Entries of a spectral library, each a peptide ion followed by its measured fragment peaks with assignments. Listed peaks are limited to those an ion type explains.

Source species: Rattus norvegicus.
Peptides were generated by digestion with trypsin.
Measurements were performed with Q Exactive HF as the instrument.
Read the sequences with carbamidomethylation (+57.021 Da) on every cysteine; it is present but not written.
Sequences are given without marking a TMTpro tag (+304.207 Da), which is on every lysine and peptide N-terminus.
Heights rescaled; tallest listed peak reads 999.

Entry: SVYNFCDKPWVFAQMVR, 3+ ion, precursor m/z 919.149
120.081 45 F immonium
136.076 31 Y immonium
175.119 101 y1
284.139 21 internal-PW
305.214 75 tag ion
392.246 86 b1
405.228 20 y3
463.320 24 a2
491.315 79 b2
533.287 25 y4
604.323 56 y5
654.378 74 b3
751.391 140 y6
768.421 94 b4
850.460 68 y7
887.494 20 a5
915.490 50 b5
1036.539 46 y8
1133.066 26 y15^2
1133.591 394 y9
1190.547 144 b7
1565.894 316 y10
1594.853 44 a8
1622.849 204 b8
1680.922 21 y11
1840.951 46 y12
1877.986 39 a10
1905.979 45 b10
1988.020 48 y13
2005.050 46 b11
2102.062 36 y14
2152.124 22 b12
2223.157 20 b13
2351.209 19 b14
2364.194 28 y16
2564.273 26 b16-NH3
2755.439 999 parent
Confidence in the match: almost certain, 99%